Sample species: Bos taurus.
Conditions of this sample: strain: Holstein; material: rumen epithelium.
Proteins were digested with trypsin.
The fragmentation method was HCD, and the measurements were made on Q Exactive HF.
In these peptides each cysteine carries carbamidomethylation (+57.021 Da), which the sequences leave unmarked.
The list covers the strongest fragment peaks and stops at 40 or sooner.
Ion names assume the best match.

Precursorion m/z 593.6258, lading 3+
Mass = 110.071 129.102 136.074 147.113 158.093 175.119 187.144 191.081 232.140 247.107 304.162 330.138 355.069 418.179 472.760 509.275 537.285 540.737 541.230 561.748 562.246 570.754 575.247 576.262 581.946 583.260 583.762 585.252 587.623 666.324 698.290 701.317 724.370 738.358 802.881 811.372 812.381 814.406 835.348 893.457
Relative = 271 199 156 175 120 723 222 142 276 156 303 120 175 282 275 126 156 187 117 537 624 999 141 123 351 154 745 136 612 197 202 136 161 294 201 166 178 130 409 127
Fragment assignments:
- y1, 175.119
- y2, 304.162
- y4, 562.246
- y7^2+, 472.760
- y8^2+, 537.285
- y10^2+, 666.324
- b6^2+, 418.179
- b11^2+, 738.358
- b12^2+, 802.881
- y1-NH3, 158.093
- y5-NH3, 701.317
- y6-NH3, 814.406
- prec-H2O^3+, 587.623
- Y immonium, 136.074
Rank 1: QYREEELLREEER
Confidence in the match: near certain, 99%
PTMs: none; Theoretical neutral mass: 1777.8595 Da; Precursor error: -2.2 ppm; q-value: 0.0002; Measured neutral mass: 1777.856 Da